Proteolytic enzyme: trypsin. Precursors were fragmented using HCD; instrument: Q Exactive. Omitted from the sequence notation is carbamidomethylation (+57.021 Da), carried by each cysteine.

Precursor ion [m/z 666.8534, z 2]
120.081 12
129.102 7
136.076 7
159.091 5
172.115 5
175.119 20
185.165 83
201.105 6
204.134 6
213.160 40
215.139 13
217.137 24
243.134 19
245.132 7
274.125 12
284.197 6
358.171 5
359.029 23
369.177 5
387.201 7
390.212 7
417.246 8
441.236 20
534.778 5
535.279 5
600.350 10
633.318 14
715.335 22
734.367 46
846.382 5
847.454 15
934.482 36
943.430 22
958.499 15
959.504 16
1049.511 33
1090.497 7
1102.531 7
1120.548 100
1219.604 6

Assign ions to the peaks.
y1 +R = 175.119 | y3 +LE = 417.246 | y5 +SQ[+0.9840] = 633.318 | y6 +T = 734.367 | y7 +I = 847.454 | y8 +S = 934.482 | y9 +D = 1049.511 | y10 +A = 1120.548 | b2 +LV = 213.160 | b3 +A = 284.197 | y10-H2O = 1102.531 | a2 = 185.165 | IT internal = 215.139 | Q[+0.9840]L internal = 243.134

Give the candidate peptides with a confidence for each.
* LVADSITSQ[+0.9840]LER (0.98)

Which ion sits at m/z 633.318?
mz=633.318; ion=y5; description=the last 5 residues (SQLER), charge 1+

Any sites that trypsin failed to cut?
Missed cleavages: none.

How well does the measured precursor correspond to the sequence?
The theoretical m/z is 666.8539, which gives an error of -0.8 ppm.

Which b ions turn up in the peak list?
b2 and b3.